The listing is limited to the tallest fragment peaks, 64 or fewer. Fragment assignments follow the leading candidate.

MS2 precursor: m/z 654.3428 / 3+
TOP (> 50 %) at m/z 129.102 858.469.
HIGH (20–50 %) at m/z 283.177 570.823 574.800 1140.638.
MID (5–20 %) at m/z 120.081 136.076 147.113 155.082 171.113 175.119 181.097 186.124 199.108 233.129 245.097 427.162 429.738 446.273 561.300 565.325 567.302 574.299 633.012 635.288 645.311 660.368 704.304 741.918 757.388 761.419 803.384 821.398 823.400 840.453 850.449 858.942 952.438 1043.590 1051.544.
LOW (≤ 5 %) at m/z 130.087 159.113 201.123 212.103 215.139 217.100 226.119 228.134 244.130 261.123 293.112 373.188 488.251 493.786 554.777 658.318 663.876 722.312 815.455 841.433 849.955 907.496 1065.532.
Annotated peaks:
ion	m/z
y1	175.119
y4	446.273
y5	561.300
y6	660.368
y7	761.419
y8	858.469
y8(2+)	429.738
y9(2+)	493.786
y10	1043.590
y11	1140.638
y11(2+)	570.823
y13(2+)	663.876
y15(2+)	741.918
y16(2+)	815.455
y18(2+)	907.496
b2	245.097
b6	635.288
b7	722.312
y8-H2O	840.453
y17-NH3(2+)	850.449
b2-CH4SO	181.097
b7-CH4SO	658.318
b7-H2O	704.304
b8-CH4SO	757.388
b8-H2O	803.384
a2	217.100
precursor-CH4SO(3+)	633.012
internal PG	155.082
internal PT-CO	171.113
internal GK	186.124
internal PT	199.108
internal TV	201.123
internal GVS-H2O	226.119
internal GVS	244.130
internal PGK	283.177
internal PSFGV	488.251
Imm-F	120.081
Candidate: M(ox)PSFGVSVPGKPTVDASLR
Confidence: 99%
Alternative assignments: n/a
PTMs: oxidation on M1 | Share of listed intensity explained: 69% | Backbone bonds with an ion: 15 of 18 | Precursor neutral mass: 1960.007 Da | Residues the ladder does not order: G5-V6, A16-L18

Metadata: The sample: strain: H9c2. The digest was prepared with trypsin. Ions fragmented via HCD.